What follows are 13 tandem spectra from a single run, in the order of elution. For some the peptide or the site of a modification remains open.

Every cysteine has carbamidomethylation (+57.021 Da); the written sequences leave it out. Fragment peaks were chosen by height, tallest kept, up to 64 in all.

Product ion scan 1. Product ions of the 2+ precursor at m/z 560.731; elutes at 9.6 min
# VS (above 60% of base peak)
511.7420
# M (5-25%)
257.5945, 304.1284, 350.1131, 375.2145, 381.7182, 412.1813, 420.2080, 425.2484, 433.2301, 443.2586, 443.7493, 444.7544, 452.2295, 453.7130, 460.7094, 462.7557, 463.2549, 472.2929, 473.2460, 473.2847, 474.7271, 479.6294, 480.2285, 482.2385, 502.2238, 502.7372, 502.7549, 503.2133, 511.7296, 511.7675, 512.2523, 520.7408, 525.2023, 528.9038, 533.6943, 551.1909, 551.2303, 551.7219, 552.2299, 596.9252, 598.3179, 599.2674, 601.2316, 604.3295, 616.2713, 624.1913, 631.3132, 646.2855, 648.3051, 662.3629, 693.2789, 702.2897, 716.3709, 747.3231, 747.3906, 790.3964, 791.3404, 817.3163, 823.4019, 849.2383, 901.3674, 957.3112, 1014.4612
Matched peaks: -
Putative peptide: no peptide assigned

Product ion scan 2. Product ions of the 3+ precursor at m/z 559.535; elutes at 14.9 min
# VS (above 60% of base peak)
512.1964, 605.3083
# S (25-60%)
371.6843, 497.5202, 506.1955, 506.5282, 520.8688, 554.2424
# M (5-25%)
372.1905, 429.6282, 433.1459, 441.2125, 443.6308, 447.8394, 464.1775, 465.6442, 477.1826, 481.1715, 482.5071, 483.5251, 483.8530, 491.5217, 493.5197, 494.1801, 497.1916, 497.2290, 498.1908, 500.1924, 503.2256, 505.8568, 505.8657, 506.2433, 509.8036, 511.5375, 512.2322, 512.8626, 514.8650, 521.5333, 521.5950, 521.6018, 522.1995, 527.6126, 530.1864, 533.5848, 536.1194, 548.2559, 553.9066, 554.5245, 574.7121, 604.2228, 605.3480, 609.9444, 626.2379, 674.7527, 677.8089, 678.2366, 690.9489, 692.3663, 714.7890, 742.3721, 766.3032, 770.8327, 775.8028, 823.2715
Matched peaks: -
Putative peptide: unassigned

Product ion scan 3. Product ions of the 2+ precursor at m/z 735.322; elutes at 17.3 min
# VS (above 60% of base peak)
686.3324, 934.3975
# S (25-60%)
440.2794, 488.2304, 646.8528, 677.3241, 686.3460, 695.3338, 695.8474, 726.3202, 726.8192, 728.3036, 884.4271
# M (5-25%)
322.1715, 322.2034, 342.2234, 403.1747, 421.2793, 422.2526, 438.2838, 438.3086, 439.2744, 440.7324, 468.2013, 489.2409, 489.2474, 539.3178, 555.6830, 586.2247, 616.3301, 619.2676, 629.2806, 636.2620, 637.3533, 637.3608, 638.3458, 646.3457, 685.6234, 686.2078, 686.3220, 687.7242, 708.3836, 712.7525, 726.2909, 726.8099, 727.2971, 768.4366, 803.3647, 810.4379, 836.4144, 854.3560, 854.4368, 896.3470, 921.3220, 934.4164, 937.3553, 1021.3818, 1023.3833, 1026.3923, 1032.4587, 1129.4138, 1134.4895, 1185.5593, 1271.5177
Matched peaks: -
Putative peptide: no confident match

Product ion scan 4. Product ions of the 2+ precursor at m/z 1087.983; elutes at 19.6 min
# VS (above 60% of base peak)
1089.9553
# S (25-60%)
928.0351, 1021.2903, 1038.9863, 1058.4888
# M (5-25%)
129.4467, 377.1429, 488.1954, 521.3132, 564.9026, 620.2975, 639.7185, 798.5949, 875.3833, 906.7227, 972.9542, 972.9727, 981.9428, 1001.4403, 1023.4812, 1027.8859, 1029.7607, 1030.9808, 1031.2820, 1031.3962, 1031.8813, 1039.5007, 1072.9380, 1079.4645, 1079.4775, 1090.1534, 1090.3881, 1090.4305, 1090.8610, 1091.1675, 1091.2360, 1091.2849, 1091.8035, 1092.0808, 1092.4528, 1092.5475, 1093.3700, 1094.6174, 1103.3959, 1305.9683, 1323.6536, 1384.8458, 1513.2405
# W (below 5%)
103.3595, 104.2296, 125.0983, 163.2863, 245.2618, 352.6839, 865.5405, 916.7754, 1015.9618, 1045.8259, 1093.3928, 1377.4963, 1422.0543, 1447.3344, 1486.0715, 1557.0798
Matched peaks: -
Putative peptide: unknown

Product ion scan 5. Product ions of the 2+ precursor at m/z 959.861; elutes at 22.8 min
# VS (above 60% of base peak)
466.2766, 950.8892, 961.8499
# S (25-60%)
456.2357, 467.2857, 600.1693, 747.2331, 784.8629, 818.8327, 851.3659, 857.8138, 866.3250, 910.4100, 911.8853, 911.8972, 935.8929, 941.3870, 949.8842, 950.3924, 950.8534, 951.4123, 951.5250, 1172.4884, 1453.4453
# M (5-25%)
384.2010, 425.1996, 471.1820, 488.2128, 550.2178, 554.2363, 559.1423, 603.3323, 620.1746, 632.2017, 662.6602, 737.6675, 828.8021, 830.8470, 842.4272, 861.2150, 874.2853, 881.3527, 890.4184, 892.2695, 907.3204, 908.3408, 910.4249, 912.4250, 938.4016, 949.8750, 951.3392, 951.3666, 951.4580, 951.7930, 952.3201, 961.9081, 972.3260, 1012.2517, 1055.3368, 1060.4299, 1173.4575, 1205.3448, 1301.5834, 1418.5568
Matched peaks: 466.2766 = y4, 603.3323 = y5, 632.2017 = b5, 747.2331 = b6, 892.2695 = b7-H2O, 907.3204 = y13-H2O++, 950.8534 = precursor-H2O++, 951.3392 = precursor-NH3++, 1055.3368 = b8-H2O, 1172.4884 = y8, 1453.4453 = b10
Putative peptide: STAY[+79.9663]EDYYY[+79.9663]HPPPR
Probability correct: 0.40
Alternative assignments: STAY[+79.9663]EDY[+79.9663]YYHPPPR, 0.15; STAY[+79.9663]EDYY[+79.9663]YHPPPR, 0.15; S[+79.9663]TAYEDY[+79.9663]YYHPPPR, 0.10
The fragments leave the site open.
From protein: Heterogeneous nuclear ribonucleoprotein R (HNRNPR, O43390)

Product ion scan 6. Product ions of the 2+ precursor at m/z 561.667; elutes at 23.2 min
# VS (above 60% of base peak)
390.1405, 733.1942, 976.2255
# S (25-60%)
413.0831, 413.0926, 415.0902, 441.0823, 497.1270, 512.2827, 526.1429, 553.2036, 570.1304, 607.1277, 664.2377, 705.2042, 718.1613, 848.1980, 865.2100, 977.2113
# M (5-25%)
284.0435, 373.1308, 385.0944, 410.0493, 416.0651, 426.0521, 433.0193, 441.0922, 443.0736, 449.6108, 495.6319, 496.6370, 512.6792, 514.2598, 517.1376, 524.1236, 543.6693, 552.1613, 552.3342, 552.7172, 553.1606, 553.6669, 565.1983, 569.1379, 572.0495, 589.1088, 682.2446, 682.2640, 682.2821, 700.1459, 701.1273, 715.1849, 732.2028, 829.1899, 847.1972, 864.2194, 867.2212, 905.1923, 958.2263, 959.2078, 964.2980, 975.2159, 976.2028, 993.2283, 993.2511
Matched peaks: -
Putative peptide: no peptide assigned

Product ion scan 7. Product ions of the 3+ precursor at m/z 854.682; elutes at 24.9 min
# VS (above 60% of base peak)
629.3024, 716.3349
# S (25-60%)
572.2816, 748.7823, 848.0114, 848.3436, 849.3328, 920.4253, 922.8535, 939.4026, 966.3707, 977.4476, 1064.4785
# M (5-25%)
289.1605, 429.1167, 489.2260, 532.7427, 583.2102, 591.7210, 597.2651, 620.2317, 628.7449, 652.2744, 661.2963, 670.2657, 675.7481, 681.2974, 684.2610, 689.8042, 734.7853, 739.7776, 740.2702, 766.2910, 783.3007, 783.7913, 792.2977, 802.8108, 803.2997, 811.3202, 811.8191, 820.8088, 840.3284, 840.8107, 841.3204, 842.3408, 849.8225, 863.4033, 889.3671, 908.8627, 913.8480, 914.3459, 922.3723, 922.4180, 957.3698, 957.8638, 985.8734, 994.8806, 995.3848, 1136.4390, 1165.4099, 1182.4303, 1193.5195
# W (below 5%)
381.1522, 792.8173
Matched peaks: -
Putative peptide: not identified

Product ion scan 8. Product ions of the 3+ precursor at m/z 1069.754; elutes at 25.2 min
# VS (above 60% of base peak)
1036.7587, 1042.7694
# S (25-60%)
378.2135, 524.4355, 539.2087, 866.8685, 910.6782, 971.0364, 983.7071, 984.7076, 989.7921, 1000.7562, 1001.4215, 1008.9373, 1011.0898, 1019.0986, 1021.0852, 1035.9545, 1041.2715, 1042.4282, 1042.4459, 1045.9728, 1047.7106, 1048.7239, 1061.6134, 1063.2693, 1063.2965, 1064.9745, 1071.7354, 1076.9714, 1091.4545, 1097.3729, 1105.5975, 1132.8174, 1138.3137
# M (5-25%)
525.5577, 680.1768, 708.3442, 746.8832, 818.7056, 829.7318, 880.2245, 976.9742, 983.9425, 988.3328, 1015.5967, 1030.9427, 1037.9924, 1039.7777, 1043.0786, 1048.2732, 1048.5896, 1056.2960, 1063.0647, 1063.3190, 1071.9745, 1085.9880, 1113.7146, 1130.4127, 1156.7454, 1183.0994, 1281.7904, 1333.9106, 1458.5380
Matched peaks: -
Putative peptide: no confident match

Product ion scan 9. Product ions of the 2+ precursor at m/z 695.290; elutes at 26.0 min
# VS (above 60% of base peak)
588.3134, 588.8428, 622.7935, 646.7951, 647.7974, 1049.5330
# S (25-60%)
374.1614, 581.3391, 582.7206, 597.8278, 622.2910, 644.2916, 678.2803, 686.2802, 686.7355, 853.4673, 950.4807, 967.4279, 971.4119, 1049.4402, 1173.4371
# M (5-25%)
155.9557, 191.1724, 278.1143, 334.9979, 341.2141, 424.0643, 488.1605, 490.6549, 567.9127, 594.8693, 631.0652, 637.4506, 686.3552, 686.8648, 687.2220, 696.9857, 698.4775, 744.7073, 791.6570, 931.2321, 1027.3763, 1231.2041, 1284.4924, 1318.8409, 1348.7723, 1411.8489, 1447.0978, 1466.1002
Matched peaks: -
Putative peptide: no reliable match

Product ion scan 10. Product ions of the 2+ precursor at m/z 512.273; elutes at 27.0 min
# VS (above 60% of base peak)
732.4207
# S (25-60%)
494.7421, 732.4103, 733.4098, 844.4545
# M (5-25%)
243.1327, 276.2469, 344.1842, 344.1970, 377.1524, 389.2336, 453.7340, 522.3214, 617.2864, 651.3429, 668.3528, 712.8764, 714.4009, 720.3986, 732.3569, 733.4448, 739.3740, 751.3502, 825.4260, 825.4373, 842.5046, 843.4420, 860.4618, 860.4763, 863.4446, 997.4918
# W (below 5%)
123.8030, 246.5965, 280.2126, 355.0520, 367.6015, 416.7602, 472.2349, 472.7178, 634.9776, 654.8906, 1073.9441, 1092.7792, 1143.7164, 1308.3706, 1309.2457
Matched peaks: 389.2336 = y3, 617.2864 = b5-H2O, 714.4009 = y6-H2O, 732.4103 = y6, 843.4420 = y7-NH3, 860.4763 = y7
Putative peptide: YQTLELEK
Probability correct: 0.45
Alternative assignments: none in contention

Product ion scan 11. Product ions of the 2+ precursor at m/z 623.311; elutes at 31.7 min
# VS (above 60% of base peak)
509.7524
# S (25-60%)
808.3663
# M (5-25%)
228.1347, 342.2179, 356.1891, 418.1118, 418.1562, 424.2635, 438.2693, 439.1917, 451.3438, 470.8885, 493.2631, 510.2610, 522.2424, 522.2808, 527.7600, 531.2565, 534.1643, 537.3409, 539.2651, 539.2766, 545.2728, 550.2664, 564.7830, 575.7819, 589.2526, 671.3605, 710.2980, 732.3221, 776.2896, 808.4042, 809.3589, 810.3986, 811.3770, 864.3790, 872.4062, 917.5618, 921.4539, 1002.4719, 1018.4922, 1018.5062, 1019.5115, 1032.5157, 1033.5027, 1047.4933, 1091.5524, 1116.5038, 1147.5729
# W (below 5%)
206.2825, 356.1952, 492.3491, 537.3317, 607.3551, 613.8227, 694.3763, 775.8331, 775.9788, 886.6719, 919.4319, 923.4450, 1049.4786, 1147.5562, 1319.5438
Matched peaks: -
Putative peptide: no peptide assigned

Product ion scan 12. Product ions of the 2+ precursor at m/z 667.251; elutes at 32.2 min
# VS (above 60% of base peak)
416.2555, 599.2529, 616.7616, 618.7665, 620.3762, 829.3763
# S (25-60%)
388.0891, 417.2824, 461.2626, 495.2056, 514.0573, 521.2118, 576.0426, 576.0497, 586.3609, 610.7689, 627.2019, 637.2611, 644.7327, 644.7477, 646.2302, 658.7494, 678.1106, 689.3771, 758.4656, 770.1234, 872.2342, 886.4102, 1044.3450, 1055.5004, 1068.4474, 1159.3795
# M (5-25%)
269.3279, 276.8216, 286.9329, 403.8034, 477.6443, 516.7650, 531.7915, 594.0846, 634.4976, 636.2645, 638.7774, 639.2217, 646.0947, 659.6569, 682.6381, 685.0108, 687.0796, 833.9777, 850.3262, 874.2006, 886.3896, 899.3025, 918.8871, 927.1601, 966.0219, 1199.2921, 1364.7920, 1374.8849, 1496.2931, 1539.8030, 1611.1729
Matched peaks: -
Putative peptide: none found

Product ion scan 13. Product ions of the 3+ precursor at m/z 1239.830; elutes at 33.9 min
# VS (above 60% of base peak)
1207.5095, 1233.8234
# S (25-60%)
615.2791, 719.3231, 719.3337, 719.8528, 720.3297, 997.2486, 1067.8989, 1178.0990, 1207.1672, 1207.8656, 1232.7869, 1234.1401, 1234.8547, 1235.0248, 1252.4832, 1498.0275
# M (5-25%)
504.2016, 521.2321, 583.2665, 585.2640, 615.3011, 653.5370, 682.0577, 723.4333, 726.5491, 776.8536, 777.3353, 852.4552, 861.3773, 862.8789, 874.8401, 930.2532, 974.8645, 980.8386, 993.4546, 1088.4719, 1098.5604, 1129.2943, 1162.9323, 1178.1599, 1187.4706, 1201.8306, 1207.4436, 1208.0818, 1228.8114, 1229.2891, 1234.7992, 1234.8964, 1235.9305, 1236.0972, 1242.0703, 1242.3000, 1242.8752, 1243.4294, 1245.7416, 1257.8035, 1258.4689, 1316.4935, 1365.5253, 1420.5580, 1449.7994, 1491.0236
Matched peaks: 504.2016 = b6, 719.3231 = y13++, 852.4552 = y8, 862.8789 = y16++, 1088.4719 = b11, 1207.1672 = precursor-H3PO4+++, 1207.5095 = precursor-H3PO4+++ isotope, 1233.8234 = precursor-H2O+++, 1234.1401 = precursor-NH3+++, 1420.5580 = y26-H2O++
Putative peptide: QGSGSSQPMEVQEGY[+79.9663]GFGSGDDPY[+79.9663]SSAEPHVSGVK
Probability correct: 0.20
Alternative assignments: QGSGSSQPMEVQEGYGFGS[+79.9663]GDDPY[+79.9663]SSAEPHVSGVK, 0.10
The fragments leave the site open.

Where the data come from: The origin of the sample is Homo sapiens. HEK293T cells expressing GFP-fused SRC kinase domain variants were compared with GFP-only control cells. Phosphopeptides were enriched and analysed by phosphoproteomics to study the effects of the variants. The sample: strain: HEK293T; material: cell lysate; extract: TiO2 phosphopeptide enrichment. Proteins were cut into peptides with trypsin.